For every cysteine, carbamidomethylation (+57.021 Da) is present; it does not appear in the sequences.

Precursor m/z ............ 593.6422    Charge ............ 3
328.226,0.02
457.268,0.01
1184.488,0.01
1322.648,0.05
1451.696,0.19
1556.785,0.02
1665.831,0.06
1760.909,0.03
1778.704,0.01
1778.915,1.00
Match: LK(+86.04)EIFMQVEDERR (prob. 40%)
Observed mass: 1777.905 Da
Fragment matches:
328.226,0.02 (b2)
457.268,0.01 (b3)
1184.488,0.01 (?)
1322.648,0.05 (y10)
1451.696,0.19 (y11)
1556.785,0.02 (?)
1665.831,0.06 (y12)
1760.909,0.03 (?)
1778.704,0.01 (?)
1778.915,1.00 (p)

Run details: The sample was taken from Mus musculus. Sample details: material: kidney. enzyme=trypsin. Instrument for these spectra: timsTOF Pro. Fragment peaks have been charge-reduced to 1+ wherever their charge could be determined.